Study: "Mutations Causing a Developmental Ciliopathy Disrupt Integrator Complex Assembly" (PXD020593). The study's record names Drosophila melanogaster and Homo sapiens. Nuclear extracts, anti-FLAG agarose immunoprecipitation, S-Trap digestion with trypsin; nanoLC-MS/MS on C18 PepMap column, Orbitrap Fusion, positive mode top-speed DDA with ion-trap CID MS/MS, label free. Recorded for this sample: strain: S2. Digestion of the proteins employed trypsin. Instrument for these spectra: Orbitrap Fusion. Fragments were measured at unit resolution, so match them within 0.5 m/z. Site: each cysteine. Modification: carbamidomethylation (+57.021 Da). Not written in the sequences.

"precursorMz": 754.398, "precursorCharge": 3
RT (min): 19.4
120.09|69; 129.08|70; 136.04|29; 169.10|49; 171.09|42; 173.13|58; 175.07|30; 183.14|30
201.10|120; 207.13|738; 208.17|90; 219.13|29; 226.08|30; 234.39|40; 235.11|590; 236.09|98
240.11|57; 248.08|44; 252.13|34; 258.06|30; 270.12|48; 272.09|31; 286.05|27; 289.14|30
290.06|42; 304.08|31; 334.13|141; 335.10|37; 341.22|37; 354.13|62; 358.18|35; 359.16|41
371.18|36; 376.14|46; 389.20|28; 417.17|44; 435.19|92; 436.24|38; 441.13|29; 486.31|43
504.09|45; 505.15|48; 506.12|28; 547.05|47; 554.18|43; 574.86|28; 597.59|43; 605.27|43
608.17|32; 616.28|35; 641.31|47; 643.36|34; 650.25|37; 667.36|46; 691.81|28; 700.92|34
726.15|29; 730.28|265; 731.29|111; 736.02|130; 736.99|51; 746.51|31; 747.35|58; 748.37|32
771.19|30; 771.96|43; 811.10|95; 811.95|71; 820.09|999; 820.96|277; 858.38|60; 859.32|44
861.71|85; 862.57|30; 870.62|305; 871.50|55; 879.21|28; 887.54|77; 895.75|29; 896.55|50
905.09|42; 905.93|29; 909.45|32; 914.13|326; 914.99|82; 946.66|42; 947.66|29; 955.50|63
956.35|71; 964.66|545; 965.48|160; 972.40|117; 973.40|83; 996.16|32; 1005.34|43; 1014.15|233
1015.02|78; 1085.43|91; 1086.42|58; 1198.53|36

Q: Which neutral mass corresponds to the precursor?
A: 2260.172 Da; that is (m/z − 1.00728) times 3.

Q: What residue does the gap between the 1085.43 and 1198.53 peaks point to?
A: Difference 113.10, in line with leucine or isoleucine (L/I) (residue mass 113.08).

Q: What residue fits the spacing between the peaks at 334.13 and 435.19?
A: Taking the difference yields 101.06, in agreement with threonine (T), residue mass 101.05.

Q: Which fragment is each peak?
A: [(248.08, "y2 +TK"), (376.14, "y3 +Q"), (505.15, "y4 +E"), (730.28, "y6 +PQ"), (858.38, "y7 +K"), (972.40, "y8 +N"), (1085.43, "y9 +I"), (1198.53, "y10 +L"), (736.02, "y13^2 +ANS"), (820.09, "y15^2 +PA"), (870.62, "y16^2 +T"), (914.13, "y17^2 +S"), (964.66, "y18^2 +T"), (1014.15, "y19^2 +V"), (235.11, "b2 +SF"), (334.13, "b3 +V"), (435.19, "b4 +T"), (129.08, "y1-H2O"), (358.18, "y3-H2O"), (359.16, "y3-NH3"), (616.28, "y5-NH3"), (811.10, "y15-H2O^2"), (417.17, "b4-H2O"), (605.27, "b6-H2O"), (207.13, "a2"), (120.09, "F immonium"), (436.24, "b4 M+1"), (731.29, "y6 M+1"), (973.40, "y8 M+1"), (1086.42, "y9 M+1")]

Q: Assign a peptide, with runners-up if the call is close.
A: SFVTSTPAANSLINKPQEQTK (99%)